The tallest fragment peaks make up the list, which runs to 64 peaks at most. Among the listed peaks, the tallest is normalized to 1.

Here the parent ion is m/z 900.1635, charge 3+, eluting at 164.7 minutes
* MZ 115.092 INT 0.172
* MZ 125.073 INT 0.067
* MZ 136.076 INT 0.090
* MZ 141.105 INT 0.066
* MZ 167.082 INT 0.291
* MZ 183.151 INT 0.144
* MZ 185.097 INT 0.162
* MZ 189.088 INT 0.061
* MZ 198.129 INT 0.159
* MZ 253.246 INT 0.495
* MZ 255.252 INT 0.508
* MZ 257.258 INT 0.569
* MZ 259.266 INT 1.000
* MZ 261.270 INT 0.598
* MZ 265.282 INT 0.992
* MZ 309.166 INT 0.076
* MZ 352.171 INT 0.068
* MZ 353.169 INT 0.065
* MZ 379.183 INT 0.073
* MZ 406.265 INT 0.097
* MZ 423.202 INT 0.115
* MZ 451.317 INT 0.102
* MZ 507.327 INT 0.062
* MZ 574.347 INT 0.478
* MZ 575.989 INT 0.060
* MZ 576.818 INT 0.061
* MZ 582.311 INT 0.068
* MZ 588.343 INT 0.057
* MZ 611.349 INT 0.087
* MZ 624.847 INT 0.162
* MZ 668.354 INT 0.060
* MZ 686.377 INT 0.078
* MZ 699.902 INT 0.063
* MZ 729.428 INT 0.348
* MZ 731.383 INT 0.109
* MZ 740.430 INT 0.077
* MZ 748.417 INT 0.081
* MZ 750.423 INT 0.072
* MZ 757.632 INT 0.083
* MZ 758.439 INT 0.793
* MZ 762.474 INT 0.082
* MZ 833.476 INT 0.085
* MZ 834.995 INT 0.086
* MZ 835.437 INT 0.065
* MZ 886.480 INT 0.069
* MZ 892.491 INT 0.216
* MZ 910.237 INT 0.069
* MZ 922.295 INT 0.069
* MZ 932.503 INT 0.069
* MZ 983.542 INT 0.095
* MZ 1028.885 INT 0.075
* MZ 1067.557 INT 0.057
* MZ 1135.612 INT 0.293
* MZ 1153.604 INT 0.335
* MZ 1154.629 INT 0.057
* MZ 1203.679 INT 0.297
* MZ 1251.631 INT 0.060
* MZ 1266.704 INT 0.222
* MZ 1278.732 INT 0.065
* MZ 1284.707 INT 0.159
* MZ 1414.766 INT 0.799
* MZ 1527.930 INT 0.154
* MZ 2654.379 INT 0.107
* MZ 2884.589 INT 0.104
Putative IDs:
1. [TMTpro]-TPAPSPQTSLPNPITYFMK[TMTpro] | 0.99
Modifications: a TMTpro tag on the N-terminus and a TMTpro tag on K19
Formula: C112[13C]14H198N24[15N]4O34S
Calculated mass: 2697.4697 Da
Mass error: -0.4 ppm
Explained intensity: 33%
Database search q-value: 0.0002
From protein: NADH dehydrogenase [ubiquinone] 1 beta subcomplex subunit 10 (Ndufb10, G3HBP7)
Taxon: Cricetulus griseus
Precursor neutral mass: 2697.469 Da
Ions assigned: 136.076 is immonium Y, 406.265 is b1, 451.317 is y1, 574.347 is b3, 729.428 is y3, 740.430 is b5-H2O, 758.439 is b5, 892.491 is y4, 983.542 is b7, 1067.557 is b8-NH3, 1153.604 is b9-H2O, 1203.679 is y7, 1266.704 is b10-H2O, 1284.707 is b10, 1414.766 is y9

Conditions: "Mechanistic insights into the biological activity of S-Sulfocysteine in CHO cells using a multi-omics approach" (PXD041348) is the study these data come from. The sample derives from Cricetulus griseus. Sample details: run type: fraction series; strain: CHO-K1 GS; material: cells; extract: tryptic peptides, high pH reversed-phase fraction; fraction: fraction 4. Proteolytic enzyme: trypsin. The data come from timsTOF Pro.